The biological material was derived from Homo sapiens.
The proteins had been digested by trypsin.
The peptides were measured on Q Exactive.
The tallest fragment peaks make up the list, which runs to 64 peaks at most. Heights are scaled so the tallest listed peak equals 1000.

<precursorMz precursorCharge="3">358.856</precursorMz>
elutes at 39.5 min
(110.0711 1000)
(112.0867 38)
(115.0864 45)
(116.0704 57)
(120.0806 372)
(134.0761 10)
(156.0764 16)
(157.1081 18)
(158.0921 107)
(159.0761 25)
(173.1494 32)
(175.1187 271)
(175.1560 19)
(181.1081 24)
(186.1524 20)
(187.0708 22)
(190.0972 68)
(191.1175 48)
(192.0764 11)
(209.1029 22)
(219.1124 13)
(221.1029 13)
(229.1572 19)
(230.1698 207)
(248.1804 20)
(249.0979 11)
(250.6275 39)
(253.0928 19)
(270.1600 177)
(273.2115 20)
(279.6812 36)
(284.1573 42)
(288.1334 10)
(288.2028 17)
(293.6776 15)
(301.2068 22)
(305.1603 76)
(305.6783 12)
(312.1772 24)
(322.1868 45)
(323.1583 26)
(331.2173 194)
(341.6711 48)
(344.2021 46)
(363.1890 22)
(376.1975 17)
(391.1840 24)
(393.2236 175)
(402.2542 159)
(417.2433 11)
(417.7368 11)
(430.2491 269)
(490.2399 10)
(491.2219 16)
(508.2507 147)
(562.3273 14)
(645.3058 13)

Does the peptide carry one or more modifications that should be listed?
Yes, record a TMT 6/10/11-plex tag on the N-terminus.

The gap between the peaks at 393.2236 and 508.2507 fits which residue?
Subtraction gives 115.0271, which matches the residue mass of aspartate (D) (115.0269).

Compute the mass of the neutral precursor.
1073.546 Da = 3 × (m/z − 1.00728).

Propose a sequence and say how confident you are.
[TMT6plex]-EAHDAFR
Certainty: very high, 99%
Runners-up: -

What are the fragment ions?
y(1) (175.1187); y(2) (322.1868); y(3) (393.2236); y(4) (508.2507); y(5) (645.3058); y(5)^2 (323.1583); b(2) (430.2491); b(3)^2 (284.1573); b(4)^2 (341.6711); y(1)-H2O (157.1081); y(1)-NH3 (158.0921); y(2)-NH3 (305.1603); y(3)-NH3 (376.1975); y(4)-H2O (490.2399); y(4)-NH3 (491.2219); a(1) (331.2173); a(2) (402.2542); internal DA-CO (159.0761); internal AH-CO (181.1081); internal DA (187.0708); internal AF-CO (191.1175); internal AH (209.1029); internal AF (219.1124); internal HD (253.0928); immonium H (110.0711); immonium R-NH3 (112.0867); immonium F (120.0806); cleaved tag (230.1698)